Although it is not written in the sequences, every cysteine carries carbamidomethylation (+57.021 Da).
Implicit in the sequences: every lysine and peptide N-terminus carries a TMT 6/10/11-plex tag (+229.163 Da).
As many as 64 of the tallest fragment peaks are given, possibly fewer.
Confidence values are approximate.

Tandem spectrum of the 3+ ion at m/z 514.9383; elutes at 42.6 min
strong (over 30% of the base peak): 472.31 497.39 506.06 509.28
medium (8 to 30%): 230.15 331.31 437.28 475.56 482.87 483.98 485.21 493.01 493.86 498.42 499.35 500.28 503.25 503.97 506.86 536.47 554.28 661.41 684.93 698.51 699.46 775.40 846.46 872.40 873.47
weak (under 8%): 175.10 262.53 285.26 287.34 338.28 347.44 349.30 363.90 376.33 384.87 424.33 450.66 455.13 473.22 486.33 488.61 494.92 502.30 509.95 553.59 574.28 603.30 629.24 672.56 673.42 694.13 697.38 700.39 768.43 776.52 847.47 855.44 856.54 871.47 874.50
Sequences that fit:
- NQPQANSHVYR | 99%
Chemical formula: C63[13C]4H104N21[15N]O20; Precursor error: +1.9 ppm; Explained intensity: 31%; Bonds covered: 8 of 10; Precursor neutral mass: 1541.793 Da; Residues the ladder does not order: N1-Q2, P3-Q4
Assignments: 175.10 = y1 | 338.28 = y2 | 437.28 = y3 | 574.28 = y4 | 661.41 = y5 | 331.31 = y5²⁺ | 775.40 = y6 | 846.46 = y7 | 536.47 = y9²⁺ | 472.31 = b2 | 697.38 = b4 | 768.43 = b5 | 384.87 = b5²⁺ | 554.28 = b8²⁺ | 603.30 = b9²⁺ | 684.93 = b10²⁺ | 509.28 = precursor-H2O³⁺ | 473.22 = b2 iso1 | 776.52 = y6 iso1 | 847.47 = y7 iso1

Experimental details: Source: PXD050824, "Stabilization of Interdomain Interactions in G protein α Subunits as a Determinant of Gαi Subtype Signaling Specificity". Source species: Homo sapiens. The peptides come from proteins digested with trypsin. The fragmentation method was CID, and the measurements were made on Orbitrap Fusion. Fragments were measured at unit resolution, so match them within 0.5 m/z.